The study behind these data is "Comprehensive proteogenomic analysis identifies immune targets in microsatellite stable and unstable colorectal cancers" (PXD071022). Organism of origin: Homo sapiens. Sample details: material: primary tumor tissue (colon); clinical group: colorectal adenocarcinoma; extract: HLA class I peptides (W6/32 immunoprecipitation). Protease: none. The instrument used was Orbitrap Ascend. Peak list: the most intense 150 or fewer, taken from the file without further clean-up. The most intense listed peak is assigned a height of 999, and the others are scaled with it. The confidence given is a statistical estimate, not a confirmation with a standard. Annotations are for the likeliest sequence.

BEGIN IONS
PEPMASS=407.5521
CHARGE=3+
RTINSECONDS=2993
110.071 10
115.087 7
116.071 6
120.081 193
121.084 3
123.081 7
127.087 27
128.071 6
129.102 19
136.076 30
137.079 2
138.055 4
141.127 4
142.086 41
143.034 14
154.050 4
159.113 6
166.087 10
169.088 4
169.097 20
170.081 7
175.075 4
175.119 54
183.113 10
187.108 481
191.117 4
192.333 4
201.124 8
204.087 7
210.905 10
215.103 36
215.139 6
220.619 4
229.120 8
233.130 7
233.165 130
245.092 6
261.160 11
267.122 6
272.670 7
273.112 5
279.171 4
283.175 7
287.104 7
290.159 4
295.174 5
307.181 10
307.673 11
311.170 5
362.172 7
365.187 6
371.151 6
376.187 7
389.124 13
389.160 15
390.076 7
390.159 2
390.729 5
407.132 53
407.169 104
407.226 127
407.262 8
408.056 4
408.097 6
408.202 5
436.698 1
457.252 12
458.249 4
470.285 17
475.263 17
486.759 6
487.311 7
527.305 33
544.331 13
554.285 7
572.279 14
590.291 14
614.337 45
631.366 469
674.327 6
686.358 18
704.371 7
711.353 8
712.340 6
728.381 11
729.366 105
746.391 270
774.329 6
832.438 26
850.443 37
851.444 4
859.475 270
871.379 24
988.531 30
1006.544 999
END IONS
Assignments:
ion	m/z
immonium F	120.081
immonium F iso1	121.084
y(1)	175.119
a(2)	187.108
int(ID-CO)	201.124
b(2)	215.103
int(ID)	229.120
int(FI-CO)	233.165
int(FI)	261.160
y(5)++	272.670
y(6)-H2O++	307.181
y(6)-NH3++	307.673
b(3)	362.172
y(7)-NH3++	365.187
int(FID)	376.187
y(4)-NH3	470.285
y(4)	487.311
y(5)-NH3	527.305
y(5)	544.331
y(6)-NH3	614.337
y(6)	631.366
y(7)-H2O	728.381
y(7)-NH3	729.366
y(7)	746.391
y(8)	859.475
y(9)-H2O	988.531
y(9)	1006.544
Call: DVFIDSGGVRR (confidence 99%)
PTMs: none
Elemental formula: C52H85N17O17
Theoretical neutral mass: 1219.6309 Da
Mass error: +2.9 ppm
Explained intensity: 78%
Bonds covered: 7 of 10
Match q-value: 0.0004
Species: Homo sapiens
Observed mass: 1219.634 Da
Stretches of unproven order: D1-V2, G8-R10